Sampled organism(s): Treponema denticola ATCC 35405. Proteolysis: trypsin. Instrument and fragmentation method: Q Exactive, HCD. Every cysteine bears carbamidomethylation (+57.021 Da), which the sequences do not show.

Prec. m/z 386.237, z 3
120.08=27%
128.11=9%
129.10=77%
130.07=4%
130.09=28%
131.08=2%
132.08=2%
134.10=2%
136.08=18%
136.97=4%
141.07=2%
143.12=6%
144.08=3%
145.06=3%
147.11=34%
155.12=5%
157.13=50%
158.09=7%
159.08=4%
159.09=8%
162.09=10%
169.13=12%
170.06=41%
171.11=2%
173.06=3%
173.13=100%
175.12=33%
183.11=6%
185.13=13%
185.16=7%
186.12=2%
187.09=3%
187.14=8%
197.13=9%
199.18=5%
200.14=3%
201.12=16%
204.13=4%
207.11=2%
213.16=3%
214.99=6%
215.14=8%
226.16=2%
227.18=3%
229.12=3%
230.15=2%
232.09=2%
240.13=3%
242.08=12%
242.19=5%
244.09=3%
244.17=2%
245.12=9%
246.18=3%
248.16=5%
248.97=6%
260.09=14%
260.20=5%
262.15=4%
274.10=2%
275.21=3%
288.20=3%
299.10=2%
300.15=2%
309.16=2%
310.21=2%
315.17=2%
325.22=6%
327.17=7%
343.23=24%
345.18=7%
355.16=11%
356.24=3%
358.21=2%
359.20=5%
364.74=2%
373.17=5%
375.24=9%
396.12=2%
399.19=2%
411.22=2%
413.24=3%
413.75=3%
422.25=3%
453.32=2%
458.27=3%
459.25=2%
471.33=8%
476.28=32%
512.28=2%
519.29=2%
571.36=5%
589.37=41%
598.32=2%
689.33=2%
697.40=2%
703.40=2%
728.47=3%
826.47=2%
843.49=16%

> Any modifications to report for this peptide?
No reportable modification.

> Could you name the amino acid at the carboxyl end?
Lysine (K)

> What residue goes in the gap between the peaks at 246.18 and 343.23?
Taking the difference yields 97.05, in agreement with proline (P), residue mass 97.05.

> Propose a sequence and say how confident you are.
ISLDGSIKPVK [99%]

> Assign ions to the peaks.
- 129.10: y1-H2O+
- 130.09: y1-NH3+
- 147.11: y1+
- 173.13: a2+
- 183.11: b2-H2O+
- 201.12: b2+
- 242.08: int. DGS-H2O
- 246.18: y2+
- 260.09: int. DGS
- 325.22: y3-H2O+
- 343.23: y3+
- 364.74: y7++
- 373.17: int. SLDG
- 411.22: b4-H2O+
- 413.24: y8-H2O++
- 413.75: y8-H2O++ iso1
- 422.25: y8++
- 453.32: y4-H2O+
- 471.33: y4+
- 728.47: y7+
- 826.47: y8-NH3+
- 843.49: y8+